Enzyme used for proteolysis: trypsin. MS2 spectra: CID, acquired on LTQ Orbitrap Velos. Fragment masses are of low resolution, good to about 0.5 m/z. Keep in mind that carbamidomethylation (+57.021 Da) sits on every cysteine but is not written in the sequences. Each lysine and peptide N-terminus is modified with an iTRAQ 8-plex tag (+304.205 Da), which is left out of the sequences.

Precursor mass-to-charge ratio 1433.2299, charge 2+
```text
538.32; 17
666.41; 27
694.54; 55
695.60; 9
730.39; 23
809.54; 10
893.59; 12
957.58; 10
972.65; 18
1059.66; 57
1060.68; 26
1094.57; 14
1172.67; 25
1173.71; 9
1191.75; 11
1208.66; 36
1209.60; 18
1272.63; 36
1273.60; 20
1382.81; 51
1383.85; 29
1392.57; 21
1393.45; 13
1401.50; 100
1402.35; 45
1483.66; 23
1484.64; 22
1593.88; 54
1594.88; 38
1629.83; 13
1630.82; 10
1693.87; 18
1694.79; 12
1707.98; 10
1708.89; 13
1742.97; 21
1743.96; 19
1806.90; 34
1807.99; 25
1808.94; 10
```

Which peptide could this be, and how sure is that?
M(+15.99)YDLNSNNPNPIISYDGVSK
Estimated confidence: almost certain

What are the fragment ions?
* 538.32 = y2
* 694.54 = y4
* 809.54 = y5
* 972.65 = y6
* 1059.66 = y7
* 1172.67 = y8
* 1382.81 = y10
* 1593.88 = y12
* 1707.98 = y13
* 730.39 = b3
* 957.58 = b5
* 1272.63 = b8
* 1483.66 = b10
* 1693.87 = b12
* 1806.90 = b13
* 695.60 = y4 M+1
* 1060.68 = y7 M+1
* 1173.71 = y8 M+1
* 1273.60 = b8 M+1
* 1383.85 = y10 M+1
* 1484.64 = b10 M+1
* 1594.88 = y12 M+1
* 1694.79 = b12 M+1
* 1807.99 = b13 M+1

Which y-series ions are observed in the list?
y2, y4, y5, y6, y7, y8, y10, y12 and y13.

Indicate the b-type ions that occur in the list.
b3, b5, b8, b10, b12 and b13.

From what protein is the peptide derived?
Target of rapamycin complex subunit LST8 (Mlst8, Q9Z2K5, Rattus norvegicus), residues 67 to 86 (other genes whose proteins hold it: 1).